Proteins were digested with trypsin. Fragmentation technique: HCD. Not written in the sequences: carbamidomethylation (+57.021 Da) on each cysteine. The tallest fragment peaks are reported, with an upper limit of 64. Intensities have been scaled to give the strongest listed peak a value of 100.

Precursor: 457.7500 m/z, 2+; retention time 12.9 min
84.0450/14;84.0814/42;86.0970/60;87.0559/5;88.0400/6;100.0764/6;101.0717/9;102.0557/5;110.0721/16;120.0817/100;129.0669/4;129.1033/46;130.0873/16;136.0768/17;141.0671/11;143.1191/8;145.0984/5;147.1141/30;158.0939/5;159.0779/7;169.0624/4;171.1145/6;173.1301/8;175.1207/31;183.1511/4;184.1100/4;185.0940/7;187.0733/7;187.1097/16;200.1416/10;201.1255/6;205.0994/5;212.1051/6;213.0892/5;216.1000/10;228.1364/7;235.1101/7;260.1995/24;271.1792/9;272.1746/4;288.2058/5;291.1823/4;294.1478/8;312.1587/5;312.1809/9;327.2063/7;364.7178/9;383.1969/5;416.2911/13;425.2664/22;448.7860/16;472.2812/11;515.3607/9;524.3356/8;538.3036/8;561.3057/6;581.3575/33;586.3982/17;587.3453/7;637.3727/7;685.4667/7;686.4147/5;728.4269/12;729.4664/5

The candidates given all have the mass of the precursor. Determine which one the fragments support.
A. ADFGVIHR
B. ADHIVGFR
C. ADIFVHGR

A, peptide ADFGVIHR.

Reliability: confident
Labelled peaks:
mz,ion
175.1207,y_1
312.1809,y_2
425.2664,y_3
524.3356,y_4
581.3575,y_5
291.1823,y_5++
728.4269,y_6
364.7178,y_6++
187.0733,b_2
158.0939,y_1-NH3
169.0624,b_2-H2O
159.0779,a_2
86.0970,Imm-L/I
88.0400,Imm-D
110.0721,Imm-H
120.0817,Imm-F